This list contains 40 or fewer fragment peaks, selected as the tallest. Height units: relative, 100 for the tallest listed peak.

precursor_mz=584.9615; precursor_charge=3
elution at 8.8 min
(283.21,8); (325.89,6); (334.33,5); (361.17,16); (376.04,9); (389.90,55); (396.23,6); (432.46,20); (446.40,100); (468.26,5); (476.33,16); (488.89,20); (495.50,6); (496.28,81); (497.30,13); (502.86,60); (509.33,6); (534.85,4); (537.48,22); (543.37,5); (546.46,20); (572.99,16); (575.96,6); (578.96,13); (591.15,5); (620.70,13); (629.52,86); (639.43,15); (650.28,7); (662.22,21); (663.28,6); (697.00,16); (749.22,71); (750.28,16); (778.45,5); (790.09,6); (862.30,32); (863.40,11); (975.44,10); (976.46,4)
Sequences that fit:
1. [+229.1629]-EHPGQLLSADDGER (99%)
Modified residues: a TMT 6/10/11-plex tag on the N-terminus | Calculated mass: 1751.8641 Da | Explained intensity: 88% | Backbone bonds with an ion: 10 of 13 | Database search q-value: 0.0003 | Organism: Homo sapiens | Neutral mass: 1751.863 Da | Residues whose order the peaks leave open: E1-H2, P3-G4, G12-E13
Ions assigned:
361.17 y3
476.33 y4
591.15 y5
662.22 y6
749.22 y7
862.30 y8
975.44 y9
629.52 y12^2
496.28 b2
650.28 b4
325.89 b4^2
778.45 b5
389.90 b5^2
446.40 b6^2
502.86 b7^2
546.46 b8^2
639.43 b10^2
697.00 b11^2
790.09 b13^2
543.37 y10-H2O^2
537.48 b8-H2O^2
572.99 b9-H2O^2
468.26 a2
578.96 parent-H2O^3
497.30 b2 isotope
663.28 y6 isotope
750.28 y7 isotope
863.40 y8 isotope
976.46 y9 isotope

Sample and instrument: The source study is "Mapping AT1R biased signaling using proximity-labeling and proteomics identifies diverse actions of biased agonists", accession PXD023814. The sample was taken from Homo sapiens. The peptides result from digestion with trypsin. Note that fragmentation was by CID. MS2 resolution: low (0.5 m/z tolerance).